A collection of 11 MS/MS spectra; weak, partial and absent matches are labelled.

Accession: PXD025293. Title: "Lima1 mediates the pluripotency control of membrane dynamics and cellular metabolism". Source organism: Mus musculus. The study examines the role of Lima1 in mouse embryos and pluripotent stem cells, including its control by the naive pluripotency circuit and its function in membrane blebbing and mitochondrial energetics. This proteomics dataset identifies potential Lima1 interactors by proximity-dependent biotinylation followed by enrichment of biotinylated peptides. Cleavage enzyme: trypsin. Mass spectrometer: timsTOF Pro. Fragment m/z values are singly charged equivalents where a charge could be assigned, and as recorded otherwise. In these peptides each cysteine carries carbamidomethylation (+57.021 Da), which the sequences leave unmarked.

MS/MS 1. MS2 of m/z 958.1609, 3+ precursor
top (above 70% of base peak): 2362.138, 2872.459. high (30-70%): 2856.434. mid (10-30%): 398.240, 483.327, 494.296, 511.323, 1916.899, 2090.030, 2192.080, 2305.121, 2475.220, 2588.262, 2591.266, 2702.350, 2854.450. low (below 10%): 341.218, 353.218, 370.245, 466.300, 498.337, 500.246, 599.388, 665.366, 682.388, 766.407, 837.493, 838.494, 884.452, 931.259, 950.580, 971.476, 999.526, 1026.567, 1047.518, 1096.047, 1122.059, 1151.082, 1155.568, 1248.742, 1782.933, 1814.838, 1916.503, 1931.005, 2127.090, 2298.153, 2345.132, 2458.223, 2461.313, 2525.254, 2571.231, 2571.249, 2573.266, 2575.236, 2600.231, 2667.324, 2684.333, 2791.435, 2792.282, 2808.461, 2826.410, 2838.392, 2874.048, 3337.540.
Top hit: GLINLGNTCFM[Oxidation]NCIVQALTHTPLLR
Estimated confidence: 0.75
Competing matches: GLINLGNTCFM[Oxidation]NCIVQALTHTPILR (confidence 0.20)
Observed mass: 2871.461 Da
Ion assignments under the best match: 2362.138 y20, 2872.459 prec, 2305.121 y19, 398.240 b4, 511.323 b5, 2475.220 y21, 2090.030 y17, 2702.350 y23, 483.327 a5, 494.296 b5-NH3, 2345.132 y20-NH3, 682.388 b7, 766.407 b8-NH3, 1096.047 y18 2+, 599.388 y5, 2684.333 y23-H2O, 665.366 b7-NH3, 2298.153 y20-CH4SO, 1782.933 y15, 498.337 y4, 341.218 internal LIN, 2571.249 y22-H2O, 837.493 y7, 1248.742 y11, 370.245 a4, 950.580 y8, 2127.090 y18-CH4SO

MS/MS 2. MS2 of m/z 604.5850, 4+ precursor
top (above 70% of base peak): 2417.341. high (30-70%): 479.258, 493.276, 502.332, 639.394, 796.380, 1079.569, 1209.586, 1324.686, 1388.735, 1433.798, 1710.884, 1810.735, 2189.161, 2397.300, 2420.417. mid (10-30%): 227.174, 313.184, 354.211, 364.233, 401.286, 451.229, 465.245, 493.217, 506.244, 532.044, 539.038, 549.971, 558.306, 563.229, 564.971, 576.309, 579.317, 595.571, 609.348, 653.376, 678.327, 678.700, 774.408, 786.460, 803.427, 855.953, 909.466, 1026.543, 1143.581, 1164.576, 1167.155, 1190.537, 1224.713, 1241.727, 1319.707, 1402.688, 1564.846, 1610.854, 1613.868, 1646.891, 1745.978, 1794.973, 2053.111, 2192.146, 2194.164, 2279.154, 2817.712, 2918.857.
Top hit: ILHEIVPSHTLM[Oxidation]LEFHTLLR
Estimated confidence: 0.90
Elemental formula: C111H179N29O29S | Error: -1.5 ppm | Explained intensity: 24% | Backbone bonds with an ion: 8 of 19 | Observed mass: 2414.311 Da
Ion assignments: 1710.884 y14, 639.394 y5, 2189.161 y18, 502.332 y4, 479.258 internal HEIV, 493.276 b4, 1646.891 y14-CH4SO, 579.317 y9-H2O 2+, 855.953 y14 2+, 1224.713 y10-CH4SO, 401.286 y3, 364.233 b3, 786.460 y6, 227.174 b2, 1026.543 y17 2+

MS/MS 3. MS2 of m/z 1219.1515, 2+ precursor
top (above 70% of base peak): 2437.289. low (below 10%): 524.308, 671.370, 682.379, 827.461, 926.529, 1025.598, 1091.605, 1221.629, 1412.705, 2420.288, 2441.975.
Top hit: ISALQSAGVVVSM[Oxidation]SPAQLGTTIYK
Estimated confidence: 0.90
Elemental formula: C107H181N27O35S | Error: -2.0 ppm | Explained intensity: 95% | Backbone bonds with an ion: 7 of 23 | Observed mass: 2436.288 Da
Ion assignments: 2437.289 prec, 926.529 b10, 827.461 b9, 1025.598 b11, 671.370 b7, 1091.605 y10, 682.379 y6, 1412.705 y13, 524.308 y4

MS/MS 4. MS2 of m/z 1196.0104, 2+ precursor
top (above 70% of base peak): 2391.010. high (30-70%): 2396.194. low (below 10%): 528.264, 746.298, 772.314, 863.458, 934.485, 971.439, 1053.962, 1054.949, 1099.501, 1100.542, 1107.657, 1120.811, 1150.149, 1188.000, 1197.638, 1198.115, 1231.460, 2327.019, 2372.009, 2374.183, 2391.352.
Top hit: HFIEITDDQFDFHTYCM[Oxidation]R
Estimated confidence: 0.40
Competing matches: HFLEITDDQFDFHTYCM[Oxidation]R (confidence 0.20); anything else (confidence 0.40)
Observed mass: 2390.006 Da
Ion assignments under the best match: 2391.010 prec, 1053.962 y16 2+, 971.439 b8, 746.298 y5, 1099.501 b9

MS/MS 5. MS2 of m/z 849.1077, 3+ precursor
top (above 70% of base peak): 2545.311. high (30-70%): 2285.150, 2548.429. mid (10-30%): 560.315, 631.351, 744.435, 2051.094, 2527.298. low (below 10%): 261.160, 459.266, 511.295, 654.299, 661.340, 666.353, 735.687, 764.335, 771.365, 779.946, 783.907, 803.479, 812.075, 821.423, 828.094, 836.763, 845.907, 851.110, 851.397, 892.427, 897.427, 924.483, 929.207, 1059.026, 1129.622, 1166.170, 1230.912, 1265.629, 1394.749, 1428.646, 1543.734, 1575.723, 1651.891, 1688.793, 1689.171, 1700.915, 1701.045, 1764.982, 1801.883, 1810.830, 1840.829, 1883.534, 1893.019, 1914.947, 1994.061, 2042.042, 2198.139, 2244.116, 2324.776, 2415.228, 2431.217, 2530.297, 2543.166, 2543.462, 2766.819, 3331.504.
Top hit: IFSM[Oxidation]GTELTRPFEYLLATGNLR
Estimated confidence: 0.90
Elemental formula: C115H181N29O34S | Error: -1.3 ppm | Explained intensity: 56% | Backbone bonds with an ion: 10 of 21 | Observed mass: 2544.301 Da
Ion assignments: 2545.311 prec, 2285.150 y20, 2051.094 y18, 744.435 y7, 631.351 y6, 560.315 y5, 1801.883 b15, 1893.019 y16, 1688.793 b14, 459.266 y4, 261.160 b2, 1914.947 b16, 2198.139 y19, 1994.061 y17, 764.335 b7-H2O, 892.427 b15-H2O 2+

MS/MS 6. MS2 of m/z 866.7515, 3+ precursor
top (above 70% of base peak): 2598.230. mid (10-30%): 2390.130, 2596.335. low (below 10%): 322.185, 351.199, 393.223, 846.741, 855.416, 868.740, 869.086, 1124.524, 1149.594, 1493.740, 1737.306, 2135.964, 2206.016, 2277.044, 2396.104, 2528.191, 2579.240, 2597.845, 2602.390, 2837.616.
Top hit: AHLAAEDSFYGWTPVHWAAHFGK
Estimated confidence: 0.90
Elemental formula: C124H164N32O31 | Error: +3.3 ppm | Explained intensity: 82% | Backbone bonds with an ion: 6 of 22 | Observed mass: 2597.233 Da
Ion assignments: 2598.230 prec, 2390.130 y21, 2277.044 y20, 2206.016 y19, 1149.594 y10, 322.185 b3, 1124.524 b20 2+, 1493.740 y13, 351.199 y3, 393.223 b4

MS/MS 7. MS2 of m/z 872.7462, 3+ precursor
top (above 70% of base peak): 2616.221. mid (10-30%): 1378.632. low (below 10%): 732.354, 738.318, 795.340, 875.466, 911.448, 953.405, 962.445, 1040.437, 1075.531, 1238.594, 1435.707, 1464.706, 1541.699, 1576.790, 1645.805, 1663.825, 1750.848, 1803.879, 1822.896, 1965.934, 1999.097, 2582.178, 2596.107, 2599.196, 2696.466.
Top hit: [Gln->pyro-Glu]-QQATYHLHIYPQLSSAGSQTSCR
Estimated confidence: 0.90
Elemental formula: C112H170N34O37S | Error: -0.7 ppm | Explained intensity: 87% | Backbone bonds with an ion: 10 of 22 | Observed mass: 2615.217 Da
Ion assignments: 2616.221 prec, 1378.632 y13, 1238.594 b10, 795.340 y7, 1576.790 b13, 1040.437 y10, 1541.699 y14, 1075.531 b9, 1663.825 b14, 962.445 b8, 1750.848 b15, 732.354 b12 2+, 738.318 y6, 953.405 y9, 1803.879 b16-H2O, 1645.805 b14-H2O, 911.448 b16 2+, 1965.934 b18

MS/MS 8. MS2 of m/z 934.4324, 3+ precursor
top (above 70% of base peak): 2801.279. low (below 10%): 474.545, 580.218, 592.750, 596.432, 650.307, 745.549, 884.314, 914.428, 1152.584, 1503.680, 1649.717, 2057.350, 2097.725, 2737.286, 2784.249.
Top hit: TM[Oxidation]HGHDHNVSSVAIM[Oxidation]PNGDHIVSASR
Estimated confidence: 0.60
Competing matches: anything else (confidence 0.40)
Observed mass: 2800.275 Da
Ion assignments: 2801.279 prec, 1649.717 b15, 1152.584 y11, 650.307 y12 2+

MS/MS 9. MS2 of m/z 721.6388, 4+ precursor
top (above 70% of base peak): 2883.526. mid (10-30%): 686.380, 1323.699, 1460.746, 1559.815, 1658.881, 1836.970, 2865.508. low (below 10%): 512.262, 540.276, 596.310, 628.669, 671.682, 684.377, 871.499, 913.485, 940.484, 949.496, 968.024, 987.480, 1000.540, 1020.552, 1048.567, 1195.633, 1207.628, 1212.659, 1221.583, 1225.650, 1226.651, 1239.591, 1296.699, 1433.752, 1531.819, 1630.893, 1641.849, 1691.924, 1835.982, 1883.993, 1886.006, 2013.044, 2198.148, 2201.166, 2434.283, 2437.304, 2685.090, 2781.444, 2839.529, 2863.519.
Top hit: RATVQGAQHVFQHVVPQEGKPVTNQK
Estimated confidence: 0.90
Elemental formula: C126H203N41O37 | Error: -0.1 ppm | Explained intensity: 80% | Backbone bonds with an ion: 11 of 25 | Observed mass: 2882.526 Da
Ion assignments: 2883.526 prec, 1658.881 b15, 1559.815 b14, 1460.746 b13, 686.380 y6, 1323.699 b12, 1048.567 b10, 1225.650 y11, 949.496 b9, 871.499 y8, 540.276 internal PQEGK, 1000.540 y9, 1207.628 y11-H2O, 1195.633 b11, 596.310 b6-NH3, 2198.148 b20, 2013.044 b18, 1630.893 a15, 684.377 b7, 968.024 y17 2+, 628.669 b17 3+, 1883.993 b17, 671.682 b18 3+, 1835.982 y16, 1641.849 b15-NH3, 512.262 internal QHVF, 1531.819 a14

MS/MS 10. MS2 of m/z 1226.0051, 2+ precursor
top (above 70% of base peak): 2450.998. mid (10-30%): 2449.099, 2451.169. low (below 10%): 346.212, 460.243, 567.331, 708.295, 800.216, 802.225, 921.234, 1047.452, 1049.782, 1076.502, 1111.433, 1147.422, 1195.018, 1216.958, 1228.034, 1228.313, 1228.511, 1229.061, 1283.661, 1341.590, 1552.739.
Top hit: M[Oxidation]SEM[Oxidation]CEVLVYDSWEAEDPTK
Estimated confidence: 0.60
Competing matches: anything else (confidence 0.40)
Observed mass: 2449.996 Da
Ion assignments: 2450.998 prec, 460.243 y4, 1111.433 b9, 1552.739 y13, 800.216 b6, 1047.452 b9-CH4SO

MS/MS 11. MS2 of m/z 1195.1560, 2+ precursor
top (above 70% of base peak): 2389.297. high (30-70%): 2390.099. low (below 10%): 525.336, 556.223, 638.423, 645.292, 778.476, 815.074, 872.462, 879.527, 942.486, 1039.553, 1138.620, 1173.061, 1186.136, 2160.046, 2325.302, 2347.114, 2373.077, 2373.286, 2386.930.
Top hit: AVLQLLGTTAPADVPALLHWM[Oxidation]R
Estimated confidence: 0.90
Elemental formula: C109H177N29O29S | Error: -0.6 ppm | Explained intensity: 65% | Backbone bonds with an ion: 6 of 21 | Observed mass: 2388.297 Da
Ion assignments: 2389.297 prec, 638.423 b6, 525.336 b5, 1138.620 y9, 942.486 y7, 1039.553 y8, 1186.136 prec-H2O 2+, 879.527 b9-H2O, 778.476 b8-H2O, 645.292 y4